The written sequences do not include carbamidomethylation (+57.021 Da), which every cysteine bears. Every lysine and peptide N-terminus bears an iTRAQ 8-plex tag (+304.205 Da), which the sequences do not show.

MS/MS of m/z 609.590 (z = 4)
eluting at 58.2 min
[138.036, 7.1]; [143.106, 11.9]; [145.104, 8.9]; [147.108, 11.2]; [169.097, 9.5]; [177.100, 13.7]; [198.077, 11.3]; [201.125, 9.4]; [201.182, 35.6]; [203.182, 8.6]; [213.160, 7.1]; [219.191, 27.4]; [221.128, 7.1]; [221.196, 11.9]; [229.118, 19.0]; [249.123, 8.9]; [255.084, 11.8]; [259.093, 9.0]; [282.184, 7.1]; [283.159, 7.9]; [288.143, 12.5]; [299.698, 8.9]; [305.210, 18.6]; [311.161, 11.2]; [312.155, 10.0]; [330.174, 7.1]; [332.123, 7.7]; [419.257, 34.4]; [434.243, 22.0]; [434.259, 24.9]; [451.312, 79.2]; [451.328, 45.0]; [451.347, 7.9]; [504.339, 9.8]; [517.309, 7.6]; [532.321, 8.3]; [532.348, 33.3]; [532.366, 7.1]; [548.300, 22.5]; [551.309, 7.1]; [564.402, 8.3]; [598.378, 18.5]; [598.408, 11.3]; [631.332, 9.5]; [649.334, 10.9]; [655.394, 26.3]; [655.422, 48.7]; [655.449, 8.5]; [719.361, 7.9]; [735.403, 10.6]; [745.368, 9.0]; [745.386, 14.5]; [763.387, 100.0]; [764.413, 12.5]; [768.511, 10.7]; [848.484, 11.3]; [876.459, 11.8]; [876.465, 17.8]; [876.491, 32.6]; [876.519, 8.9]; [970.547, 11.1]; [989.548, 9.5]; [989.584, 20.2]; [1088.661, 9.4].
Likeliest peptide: ENTNIIVETFDSLGFK - firm, 99%
Calculated mass: 2434.3205 Da
Share of listed intensity explained: 38%
Bonds covered: 10 of 15
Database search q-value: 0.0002
Measured neutral mass: 2434.331 Da
Order not fixed by the main ion series: V7-F10, D11-L13
Fragment matches:
mz,ion
299.698,y2^2
305.210,whole tag
419.257,y5-H2O^2
434.259,b1
451.312,y1
548.300,b2
598.378,y2
631.332,b3-H2O
649.334,b3
655.394,y3
745.386,b4-H2O
763.387,b4
876.465,b5
970.547,y6
989.548,b6

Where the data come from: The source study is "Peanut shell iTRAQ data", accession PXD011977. The biological material was derived from Arachis hypogaea. Recorded for this sample: run type: fraction series; material: shell; extract: high-pH reversed-phase peptide fraction; itraq channels: mixed treatment conditions. For digestion, trypsin was used. Instrument used: TripleTOF 5600.